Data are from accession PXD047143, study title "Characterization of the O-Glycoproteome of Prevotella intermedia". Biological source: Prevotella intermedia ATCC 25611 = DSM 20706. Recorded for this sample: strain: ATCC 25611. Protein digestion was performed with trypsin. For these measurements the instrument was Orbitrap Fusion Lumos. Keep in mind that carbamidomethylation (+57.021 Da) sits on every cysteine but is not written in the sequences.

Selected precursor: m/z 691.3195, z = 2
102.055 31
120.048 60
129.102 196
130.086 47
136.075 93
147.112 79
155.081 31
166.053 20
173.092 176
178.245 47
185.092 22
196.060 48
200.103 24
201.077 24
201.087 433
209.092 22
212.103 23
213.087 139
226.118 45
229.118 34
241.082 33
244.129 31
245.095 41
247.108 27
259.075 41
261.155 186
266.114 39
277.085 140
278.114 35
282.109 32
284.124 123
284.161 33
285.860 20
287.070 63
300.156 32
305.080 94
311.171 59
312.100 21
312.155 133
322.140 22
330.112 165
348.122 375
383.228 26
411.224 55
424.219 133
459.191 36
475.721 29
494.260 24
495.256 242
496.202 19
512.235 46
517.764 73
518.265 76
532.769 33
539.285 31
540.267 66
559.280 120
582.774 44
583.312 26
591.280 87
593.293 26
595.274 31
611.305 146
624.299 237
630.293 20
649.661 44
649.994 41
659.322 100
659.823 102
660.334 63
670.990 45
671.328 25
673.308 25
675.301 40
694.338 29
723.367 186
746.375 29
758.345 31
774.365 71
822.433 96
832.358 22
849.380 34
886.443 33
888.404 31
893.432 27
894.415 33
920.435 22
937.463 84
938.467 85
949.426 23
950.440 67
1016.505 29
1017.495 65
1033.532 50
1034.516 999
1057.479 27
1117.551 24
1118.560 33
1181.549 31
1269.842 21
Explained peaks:
m/z 102.055: Imm-E
m/z 129.102: y1-H2O
m/z 130.086: y1-NH3
m/z 136.075: Imm-Y
m/z 147.112: y1
m/z 173.092: a2
m/z 185.092: internal PN(+0.98)-CO
m/z 201.087: b2
m/z 213.087: internal PN(+0.98)
m/z 229.118: internal VE
m/z 244.129: y2-NH3
m/z 245.095: internal M(+15.99)P
m/z 259.075: internal EM(+15.99)-H2O
m/z 261.155: y2
m/z 277.085: internal EM(+15.99)
m/z 278.114: internal YN
m/z 284.124: b3-CH4SO
m/z 300.156: internal VEA
m/z 312.155: internal PN(+0.98)V
m/z 330.112: b3-H2O
m/z 348.122: b3
m/z 411.224: internal PN(+0.98)VV
m/z 424.219: y3
m/z 459.191: internal M(+15.99)PN(+0.98)V
m/z 495.256: y4
m/z 496.202: b5-CH4SO
m/z 517.764: y9²⁺
m/z 518.265: y9²⁺ 13C
m/z 540.267: internal PN(+0.98)VVE
m/z 559.280: y10-CH4SO²⁺
m/z 591.280: y10²⁺
m/z 595.274: b6-CH4SO
m/z 611.305: internal PN(+0.98)VVEA
m/z 624.299: y5
m/z 659.322: precursor-CH4SO²⁺
m/z 659.823: precursor-CH4SO²⁺ 13C
m/z 694.338: b7-CH4SO
m/z 723.367: y6
m/z 758.345: b7
m/z 822.433: y7
m/z 894.415: b9-CH4SO
m/z 920.435: y8-NH3
m/z 937.463: y8
m/z 938.467: y8 13C
m/z 1016.505: y9-H2O
m/z 1017.495: y9-NH3
m/z 1034.516: y9
m/z 1057.479: b10-CH4SO
m/z 1117.551: y10-CH4SO
m/z 1118.560: y10-CH4SO 13C
m/z 1181.549: y10
Peptide matches:
1) AEM(+15.99)PN(+0.98)VVEAYNK 99%
PTMs: oxidation on M3 and deamidation on N5
Elemental formula: C59H92N14O22S
Calculated monoisotopic mass: 1380.6231 Da
Precursor mass error: +1.0 ppm
Cleavages seen: 10 of 11
Order taken from the database: A1-E2